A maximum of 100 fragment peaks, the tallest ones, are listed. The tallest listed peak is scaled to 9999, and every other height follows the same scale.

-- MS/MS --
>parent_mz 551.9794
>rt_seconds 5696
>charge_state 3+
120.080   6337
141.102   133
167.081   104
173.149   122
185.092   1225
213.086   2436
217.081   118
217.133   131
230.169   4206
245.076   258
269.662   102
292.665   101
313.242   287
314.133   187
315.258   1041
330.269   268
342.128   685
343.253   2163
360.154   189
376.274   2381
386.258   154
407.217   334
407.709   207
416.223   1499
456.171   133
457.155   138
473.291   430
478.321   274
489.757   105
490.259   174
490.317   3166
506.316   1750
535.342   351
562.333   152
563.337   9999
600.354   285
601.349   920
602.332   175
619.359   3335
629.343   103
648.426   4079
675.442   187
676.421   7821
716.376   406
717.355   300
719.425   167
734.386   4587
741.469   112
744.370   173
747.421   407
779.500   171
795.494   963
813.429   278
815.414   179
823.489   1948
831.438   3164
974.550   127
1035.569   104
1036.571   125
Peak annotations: immonium F 120.080 | internal PD-CO 185.092 | internal PD 213.086 | internal DE-CO 217.081 | intact tag 230.169 | internal DE 245.076 | a1 315.258 | internal PDE 342.128 | b1 343.253 | internal FPD 360.154 | y1 376.274 | y5-H2O^2 407.217 | y5-NH3^2 407.709 | y5^2 416.223 | internal PDEN 456.171 | y2-NH3 473.291 | a2 478.321 | y6^2 489.757 | y2 490.317 | b2 506.316 | a3 535.342 | b3 563.337 | y3-H2O 601.349 | y3-NH3 602.332 | y3 619.359 | a4 648.426 | b4 676.421 | y4-H2O 716.376 | y4-NH3 717.355 | y4 734.386 | a5 795.494 | y5-H2O 813.429 | b5 823.489 | y5 831.438 | b7 1035.569 | b7 13C 1036.571
Potential peptides:
#1 [TMT6plex]-LYGIFPDENK[TMT6plex] (99%)
Modified residues: a TMT 6/10/11-plex tag on the N-terminus and a TMT 6/10/11-plex tag on K10
Theoretical neutral mass: 1652.9180 Da
Bonds covered: 9 of 9
Protein's organism: Drosophila melanogaster
Neutral mass: 1652.916 Da

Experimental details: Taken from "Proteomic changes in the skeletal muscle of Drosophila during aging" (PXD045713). Sample from Drosophila melanogaster. Conditions of this sample: run type: fraction series; strain: w1118; material: thorax (skeletal muscle), male; mixed conditions: age 1 week and 8 weeks; fraction: 4. Enzymatic digestion was performed using trypsin. Note that the data were acquired on Orbitrap Fusion with HCD fragmentation.